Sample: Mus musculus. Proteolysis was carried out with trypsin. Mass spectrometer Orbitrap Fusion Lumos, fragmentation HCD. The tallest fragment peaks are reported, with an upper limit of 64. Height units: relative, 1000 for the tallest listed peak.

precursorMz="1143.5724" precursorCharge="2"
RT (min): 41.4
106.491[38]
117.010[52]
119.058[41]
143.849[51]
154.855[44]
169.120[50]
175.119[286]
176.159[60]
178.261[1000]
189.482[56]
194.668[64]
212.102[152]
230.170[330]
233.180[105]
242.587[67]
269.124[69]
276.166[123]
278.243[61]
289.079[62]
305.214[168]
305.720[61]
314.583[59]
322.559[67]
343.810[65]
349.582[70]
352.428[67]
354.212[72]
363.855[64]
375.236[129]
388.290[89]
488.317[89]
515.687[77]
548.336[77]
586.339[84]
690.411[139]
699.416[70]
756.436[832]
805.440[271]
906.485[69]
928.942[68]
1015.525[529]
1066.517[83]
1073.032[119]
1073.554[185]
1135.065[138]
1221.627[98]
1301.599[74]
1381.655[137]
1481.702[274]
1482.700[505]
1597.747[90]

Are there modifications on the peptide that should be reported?
Yes. Reportable: a TMTpro tag on K4 and carbamidomethylation on C7.

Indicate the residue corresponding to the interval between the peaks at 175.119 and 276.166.
With a residue mass of 101.048, threonine (T) matches the gap of 101.047.

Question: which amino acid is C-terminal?
R = arginine.

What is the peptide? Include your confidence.
AADK[+304.2071]DTC[+57.0215]FSTEGPNLVTR
ID confidence: very strong
Not ruled out: -

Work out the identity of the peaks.
175.119: y1; 269.124: int(GPN); 276.166: y2; 305.214: tag ion; 375.236: y3; 488.317: y4; 690.411: b4; 699.416: y6; 756.436: y7; 805.440: b5; 906.485: b6; 1066.517: b7; 1073.554: y10; 1135.065: parent-NH3++; 1481.702: y13

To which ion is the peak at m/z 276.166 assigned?
The ion at m/z 276.166 is y2, corresponding to the last 2 residues (TR), charge 1+.

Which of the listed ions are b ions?
b4, b5, b6 and b7.

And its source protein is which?
Albumin (Alb, P07724), residues 585 to 602.

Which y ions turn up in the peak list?
y1, y2, y3, y4, y6, y7, y10 and y13.